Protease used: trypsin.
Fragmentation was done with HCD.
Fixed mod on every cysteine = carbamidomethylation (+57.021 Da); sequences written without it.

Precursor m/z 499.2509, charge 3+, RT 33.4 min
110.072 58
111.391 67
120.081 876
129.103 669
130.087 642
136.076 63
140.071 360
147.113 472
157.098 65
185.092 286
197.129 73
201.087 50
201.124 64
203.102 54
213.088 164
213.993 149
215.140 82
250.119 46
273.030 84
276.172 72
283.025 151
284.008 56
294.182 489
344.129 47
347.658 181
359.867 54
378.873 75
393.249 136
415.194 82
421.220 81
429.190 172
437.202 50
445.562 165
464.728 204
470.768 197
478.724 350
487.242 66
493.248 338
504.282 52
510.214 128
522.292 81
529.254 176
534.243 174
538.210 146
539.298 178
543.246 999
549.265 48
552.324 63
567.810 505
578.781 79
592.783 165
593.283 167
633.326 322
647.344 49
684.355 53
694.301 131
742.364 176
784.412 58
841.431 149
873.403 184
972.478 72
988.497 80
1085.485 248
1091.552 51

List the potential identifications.
ETMGHRYVEVFK [0.99]

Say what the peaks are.
110.072 Imm-H, 120.081 Imm-F, 129.103 y1-H2O, 130.087 y1-NH3, 136.076 Imm-Y, 147.113 y1, 197.129 y3^2, 203.102 a2, 213.088 b2-H2O, 276.172 y2-H2O, 294.182 y2, 344.129 b3-H2O, 347.658 b6-H2O^2, 378.873 y9^3, 393.249 y3, 429.190 b7-H2O^2, 470.768 y7^2, 478.724 b8-H2O^2, 493.248 precursor-H2O^3, 504.282 y4-H2O, 522.292 y4, 538.210 b5-H2O, 539.298 y8^2, 543.246 b9-H2O^2, 567.810 y9^2, 592.783 b10-H2O^2, 593.283 b10-H2O^2 13C, 633.326 y10^2, 1085.485 b9-H2O